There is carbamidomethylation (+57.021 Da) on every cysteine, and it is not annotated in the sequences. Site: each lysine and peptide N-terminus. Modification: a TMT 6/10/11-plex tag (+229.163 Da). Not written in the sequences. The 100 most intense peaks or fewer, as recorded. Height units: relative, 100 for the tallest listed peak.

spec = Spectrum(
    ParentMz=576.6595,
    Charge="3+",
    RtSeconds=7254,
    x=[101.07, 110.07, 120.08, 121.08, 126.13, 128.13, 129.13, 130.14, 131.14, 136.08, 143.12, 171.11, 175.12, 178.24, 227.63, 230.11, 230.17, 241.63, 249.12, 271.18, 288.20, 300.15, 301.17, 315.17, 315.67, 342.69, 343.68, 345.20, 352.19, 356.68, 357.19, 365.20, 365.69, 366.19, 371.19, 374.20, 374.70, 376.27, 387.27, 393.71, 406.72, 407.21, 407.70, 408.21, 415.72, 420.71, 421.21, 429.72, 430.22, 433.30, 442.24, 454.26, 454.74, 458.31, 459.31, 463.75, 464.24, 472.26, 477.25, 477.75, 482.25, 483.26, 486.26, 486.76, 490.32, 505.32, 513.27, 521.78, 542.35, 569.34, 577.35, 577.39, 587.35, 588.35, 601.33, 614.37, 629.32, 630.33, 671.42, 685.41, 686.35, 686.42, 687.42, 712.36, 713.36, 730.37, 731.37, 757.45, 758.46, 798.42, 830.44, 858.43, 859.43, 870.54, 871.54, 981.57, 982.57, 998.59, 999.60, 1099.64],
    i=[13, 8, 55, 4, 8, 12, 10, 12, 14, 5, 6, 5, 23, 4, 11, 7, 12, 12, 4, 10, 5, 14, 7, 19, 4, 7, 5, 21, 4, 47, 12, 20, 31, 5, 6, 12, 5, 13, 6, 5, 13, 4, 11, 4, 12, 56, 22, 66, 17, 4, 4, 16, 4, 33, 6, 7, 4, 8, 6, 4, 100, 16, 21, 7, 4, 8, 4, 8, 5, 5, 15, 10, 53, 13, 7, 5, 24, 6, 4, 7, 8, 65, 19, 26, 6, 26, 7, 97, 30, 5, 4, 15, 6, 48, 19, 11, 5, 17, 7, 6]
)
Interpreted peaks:
y1 +R	175.12
y2 +L	288.20
y3 +V	387.27
y4 +A	458.31
y5 +E	587.35
y6 +V	686.42
y7 +A	757.45
y8 +L	870.54
y9 +Q	998.59
y10 +T	1099.64
b1 +D	345.20
b2 +H	482.25
b2^2	241.63
b3 +F	629.32
b3^2	315.17
b4 +T	730.37
b4^2	365.69
b5 +Q	858.43
b5^2	429.72
b6^2 +L	486.26
b7^2 +A	521.78
y2-17	271.18
y5-18	569.34
y9-17	981.57
b2-18	464.24
b4-18	712.36
b4-18^2	356.68
b5-18^2	420.71
b6-18^2	477.25
b6-17^2	477.75
b7-17^2	513.27
a2	454.26
a3	601.33
a5	830.44
int. AV-28	143.12
int. AV	171.11
int. TQ	230.11
int. FT	249.12
int. AVE	300.15
int. AVEA	371.19
immonium Q	101.07
immonium H	110.07
immonium F	120.08
tag ion	230.17
reporter ion	126.13
reporter ion	128.13
reporter ion	129.13
reporter ion	130.14
reporter ion	131.14
immonium F iso1	121.08
b3^2 iso1	315.67
b4-18^2 iso1	357.19
b4^2 iso1	366.19
b5-18^2 iso1	421.21
b5^2 iso1	430.22
y4 iso1	459.31
b2 iso1	483.26
b6^2 iso1	486.76
y5 iso1	588.35
b3 iso1	630.33
y6 iso1	687.42
b4-18 iso1	713.36
b4 iso1	731.37
y7 iso1	758.46
b5 iso1	859.43
y8 iso1	871.54
y9-17 iso1	982.57
y9 iso1	999.60
Peptide: DHFTQLAVEAVLR [almost certain]
Monoisotopic mass: 1726.9569 Da
Precursor error: -0.1 ppm
Backbone bonds with an ion: 12 of 12
Protein match: T-complex protein 1 subunit beta (CCT2, A0ABI7WXP9)
Position in protein: 177-189

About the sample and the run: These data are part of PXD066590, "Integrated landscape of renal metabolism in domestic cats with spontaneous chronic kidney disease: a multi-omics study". The sample was sourced from Felis catus. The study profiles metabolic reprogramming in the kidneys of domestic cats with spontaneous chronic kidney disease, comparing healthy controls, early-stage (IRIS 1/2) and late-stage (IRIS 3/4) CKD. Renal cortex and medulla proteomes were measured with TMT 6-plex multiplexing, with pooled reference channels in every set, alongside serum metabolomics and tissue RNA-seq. Recorded for this sample: material: kidney cortex. Protease for the digest: trypsin. The spectra were recorded on Orbitrap Fusion Lumos.